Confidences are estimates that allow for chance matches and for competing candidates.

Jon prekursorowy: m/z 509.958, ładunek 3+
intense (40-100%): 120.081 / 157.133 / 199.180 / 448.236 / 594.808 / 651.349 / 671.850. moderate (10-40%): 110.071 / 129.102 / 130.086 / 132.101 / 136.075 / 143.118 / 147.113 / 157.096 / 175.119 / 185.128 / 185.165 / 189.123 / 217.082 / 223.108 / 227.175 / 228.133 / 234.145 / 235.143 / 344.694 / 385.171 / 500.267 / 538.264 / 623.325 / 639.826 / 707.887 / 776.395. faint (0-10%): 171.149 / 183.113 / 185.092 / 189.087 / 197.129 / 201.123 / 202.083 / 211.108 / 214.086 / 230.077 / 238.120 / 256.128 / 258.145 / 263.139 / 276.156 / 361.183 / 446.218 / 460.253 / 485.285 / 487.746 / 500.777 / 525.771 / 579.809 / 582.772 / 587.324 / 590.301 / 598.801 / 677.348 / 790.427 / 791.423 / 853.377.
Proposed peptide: LLLLTNGDRQTQR
Confidence: almost certain, 99%
Mods: none
Molecular formula: C64H114N22O21
Organism: Homo sapiens
Neutral mass: 1526.852 Da
Residues the ladder does not order: N6-D8, R9-Q12
Assigned peaks:
y1 175.119
y5^2+ 344.694
y8^2+ 487.746
y9^2+ 538.264
y10^2+ 594.808
y11^2+ 651.349
y12^2+ 707.887
b2 227.175
a2 199.180

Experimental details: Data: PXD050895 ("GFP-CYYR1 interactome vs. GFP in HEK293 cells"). Sample from Homo sapiens. The sample: strain: HEK293; material: cell lysate; extract: GFP-Trap affinity pull-down. The proteins underwent trypsin digestion. The peptide ions were fragmented by HCD; the mass spectrometer was Q Exactive HF-X.